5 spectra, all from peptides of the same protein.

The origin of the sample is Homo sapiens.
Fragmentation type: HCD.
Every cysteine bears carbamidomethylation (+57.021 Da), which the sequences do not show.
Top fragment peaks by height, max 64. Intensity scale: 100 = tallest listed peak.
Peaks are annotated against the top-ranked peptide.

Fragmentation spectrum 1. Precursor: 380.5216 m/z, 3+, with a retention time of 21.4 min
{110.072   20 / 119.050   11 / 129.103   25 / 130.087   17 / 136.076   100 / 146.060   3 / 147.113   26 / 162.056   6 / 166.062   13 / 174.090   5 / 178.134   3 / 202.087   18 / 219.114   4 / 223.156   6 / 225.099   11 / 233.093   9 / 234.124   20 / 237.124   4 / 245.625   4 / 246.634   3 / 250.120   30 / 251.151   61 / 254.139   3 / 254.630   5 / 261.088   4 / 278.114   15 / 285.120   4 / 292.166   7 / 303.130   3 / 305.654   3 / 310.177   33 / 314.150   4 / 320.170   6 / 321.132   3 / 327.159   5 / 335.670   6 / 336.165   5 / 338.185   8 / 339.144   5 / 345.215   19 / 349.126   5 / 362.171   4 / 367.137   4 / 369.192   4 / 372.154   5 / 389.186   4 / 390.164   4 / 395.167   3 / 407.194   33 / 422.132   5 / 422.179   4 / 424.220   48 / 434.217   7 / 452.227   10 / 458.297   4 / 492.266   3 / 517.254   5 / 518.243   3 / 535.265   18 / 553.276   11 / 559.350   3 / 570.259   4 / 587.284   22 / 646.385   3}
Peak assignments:
m/z 147.11: y1
m/z 310.18: y2
m/z 424.22: y3
m/z 587.28: y4
m/z 251.15: b2
m/z 338.19: b3
m/z 452.23: b4
m/z 553.28: b5
m/z 129.10: y1-H2O
m/z 130.09: y1-NH3
m/z 292.17: y2-H2O
m/z 407.19: y3-NH3
m/z 570.26: y4-NH3
m/z 320.17: b3-H2O
m/z 434.22: b4-H2O
m/z 535.27: b5-H2O
m/z 223.16: a2
m/z 225.10: int. HS
m/z 250.12: int. YN-CO
m/z 278.11: int. YN
m/z 285.12: int. SNT-H2O
m/z 303.13: int. SNT
m/z 321.13: int. HSN-H2O
m/z 339.14: int. HSN
m/z 110.07: imm(H)
m/z 136.08: imm(Y)
Top hit: IHSNTYNYK
Confidence: 0.99

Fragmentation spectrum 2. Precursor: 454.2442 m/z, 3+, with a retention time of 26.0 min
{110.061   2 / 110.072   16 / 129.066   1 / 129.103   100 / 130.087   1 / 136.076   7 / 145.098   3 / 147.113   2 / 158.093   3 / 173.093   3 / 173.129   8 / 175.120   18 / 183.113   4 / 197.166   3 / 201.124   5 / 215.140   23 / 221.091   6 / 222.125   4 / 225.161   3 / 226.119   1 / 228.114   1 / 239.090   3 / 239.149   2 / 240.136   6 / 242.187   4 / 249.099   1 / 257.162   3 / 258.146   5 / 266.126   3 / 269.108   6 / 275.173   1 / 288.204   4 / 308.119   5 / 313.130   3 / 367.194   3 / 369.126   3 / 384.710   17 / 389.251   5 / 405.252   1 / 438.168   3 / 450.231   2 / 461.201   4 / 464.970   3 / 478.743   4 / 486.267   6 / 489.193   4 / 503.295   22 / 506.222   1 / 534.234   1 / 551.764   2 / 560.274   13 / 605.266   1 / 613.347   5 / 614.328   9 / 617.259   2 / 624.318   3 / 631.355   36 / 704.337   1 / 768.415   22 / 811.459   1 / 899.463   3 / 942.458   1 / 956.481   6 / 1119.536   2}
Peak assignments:
m/z 175.12: y1
m/z 288.20: y2
m/z 389.25: y3
m/z 503.30: y4
m/z 631.36: y5
m/z 768.42: y6
m/z 384.71: y6++
m/z 899.46: y7
m/z 450.23: y7++
m/z 956.48: y8
m/z 478.74: y8++
m/z 1119.54: y9
m/z 560.27: y9++
m/z 624.32: y10++
m/z 242.19: b2
m/z 405.25: b3
m/z 158.09: y1-NH3
m/z 486.27: y4-NH3
m/z 613.35: y5-H2O
m/z 614.33: y5-NH3
m/z 551.76: y9-NH3++
m/z 225.16: b2-NH3
m/z 215.14: int. TL
m/z 221.09: int. YG
m/z 266.13: int. HQ
m/z 269.11: int. MH
m/z 489.19: int. YGMH
m/z 110.07: imm(H)
m/z 136.08: imm(Y)
Top hit: LKYGMHQNTLR
Confidence: 0.99

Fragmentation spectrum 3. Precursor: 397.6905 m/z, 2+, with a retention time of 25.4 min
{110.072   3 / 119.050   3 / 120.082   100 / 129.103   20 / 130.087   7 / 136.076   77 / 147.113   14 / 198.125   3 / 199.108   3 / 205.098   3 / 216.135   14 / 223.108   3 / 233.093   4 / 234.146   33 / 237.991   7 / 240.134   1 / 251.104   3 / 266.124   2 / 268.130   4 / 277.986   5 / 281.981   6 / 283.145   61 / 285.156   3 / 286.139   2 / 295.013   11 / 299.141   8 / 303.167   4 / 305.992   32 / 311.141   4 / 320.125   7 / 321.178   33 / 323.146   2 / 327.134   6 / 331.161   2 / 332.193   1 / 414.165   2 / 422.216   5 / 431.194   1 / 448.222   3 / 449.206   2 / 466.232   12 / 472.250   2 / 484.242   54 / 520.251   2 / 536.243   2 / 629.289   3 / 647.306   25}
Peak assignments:
m/z 147.11: y1
m/z 234.15: y2
m/z 321.18: y3
m/z 484.24: y4
m/z 647.31: y5
m/z 311.14: b2
m/z 129.10: y1-H2O
m/z 130.09: y1-NH3
m/z 216.14: y2-H2O
m/z 303.17: y3-H2O
m/z 466.23: y4-H2O
m/z 629.29: y5-H2O
m/z 283.15: a2
m/z 223.11: int. YS-CO
m/z 233.09: int. YS-H2O
m/z 251.10: int. YS
m/z 299.14: int. YY-CO
m/z 327.13: int. YY
m/z 414.17: int. YYS
m/z 120.08: imm(F)
m/z 136.08: imm(Y)
Top hit: FYYSSK
Confidence: 0.99

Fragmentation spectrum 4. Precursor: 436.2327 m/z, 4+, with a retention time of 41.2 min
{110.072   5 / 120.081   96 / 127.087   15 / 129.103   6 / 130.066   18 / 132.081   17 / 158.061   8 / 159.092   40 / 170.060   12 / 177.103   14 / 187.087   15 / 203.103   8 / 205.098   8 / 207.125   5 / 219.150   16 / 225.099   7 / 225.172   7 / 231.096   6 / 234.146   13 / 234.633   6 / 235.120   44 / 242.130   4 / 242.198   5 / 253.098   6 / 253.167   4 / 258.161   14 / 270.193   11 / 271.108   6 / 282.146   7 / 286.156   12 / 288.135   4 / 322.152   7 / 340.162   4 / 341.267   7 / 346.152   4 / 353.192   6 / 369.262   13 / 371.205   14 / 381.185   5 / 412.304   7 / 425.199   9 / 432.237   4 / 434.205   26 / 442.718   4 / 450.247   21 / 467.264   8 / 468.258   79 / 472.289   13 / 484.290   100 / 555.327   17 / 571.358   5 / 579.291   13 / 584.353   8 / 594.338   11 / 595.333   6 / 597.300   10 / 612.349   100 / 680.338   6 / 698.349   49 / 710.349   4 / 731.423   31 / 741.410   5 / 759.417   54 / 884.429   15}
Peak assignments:
m/z 234.15: y2
m/z 371.21: y3
m/z 468.26: y4
m/z 234.63: y4++
m/z 597.30: y5
m/z 698.35: y6
m/z 884.43: y7
m/z 442.72: y7++
m/z 270.19: b2
m/z 369.26: b3
m/z 484.29: b4
m/z 555.33: b5
m/z 612.35: b6
m/z 759.42: b7
m/z 129.10: y1-H2O
m/z 353.19: y3-H2O
m/z 177.10: y3-H2O++
m/z 450.25: y4-H2O
m/z 579.29: y5-H2O
m/z 680.34: y6-H2O
m/z 434.21: y7-NH3++
m/z 253.17: b2-NH3
m/z 127.09: b2-NH3++
m/z 467.26: b4-NH3
m/z 594.34: b6-H2O
m/z 741.41: b7-H2O
m/z 242.20: a2
m/z 341.27: a3
m/z 584.35: a6
m/z 731.42: a7
m/z 203.10: int. TE-CO
m/z 205.10: int. GF
m/z 207.13: int. PH-CO
m/z 225.10: int. HS
m/z 231.10: int. TE
m/z 235.12: int. PH
m/z 258.16: int. VW-CO
m/z 286.16: int. VW
m/z 288.14: int. WT
m/z 322.15: int. PHS
m/z 110.07: imm(H)
m/z 120.08: imm(F)
m/z 159.09: imm(W)
Top hit: RLVDAGFVWTEPHSK
Confidence: 0.99

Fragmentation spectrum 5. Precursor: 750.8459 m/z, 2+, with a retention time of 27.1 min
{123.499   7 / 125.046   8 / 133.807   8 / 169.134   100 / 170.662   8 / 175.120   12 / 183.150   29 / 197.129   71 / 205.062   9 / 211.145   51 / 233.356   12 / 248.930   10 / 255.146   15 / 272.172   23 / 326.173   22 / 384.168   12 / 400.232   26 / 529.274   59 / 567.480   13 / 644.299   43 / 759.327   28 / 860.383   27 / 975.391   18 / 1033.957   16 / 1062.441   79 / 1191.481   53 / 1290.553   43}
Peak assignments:
m/z 175.12: y1
m/z 272.17: y2
m/z 400.23: y4
m/z 529.27: y5
m/z 644.30: y6
m/z 759.33: y7
m/z 860.38: y8
m/z 975.39: y9
m/z 1062.44: y10
m/z 1191.48: y11
m/z 1290.55: y12
m/z 211.15: b2
m/z 255.15: y2-NH3
m/z 183.15: a2
m/z 169.13: int. PV-CO
m/z 197.13: int. PV
m/z 326.17: int. PVE
Top hit: IPVESDTDDEGAPR
Confidence: 0.99

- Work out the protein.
  60S ribosomal export protein NMD3 (NMD3, Q96D46).

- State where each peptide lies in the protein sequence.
  RLVDAGFVWTEPHSK (94-108), LKYGMHQNTLR (177-187), FYYSSK (197-202), IHSNTYNYK (231-239), IPVESDTDDEGAPR (464-477).

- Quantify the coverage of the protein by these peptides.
  55 of its 503 residues (11%).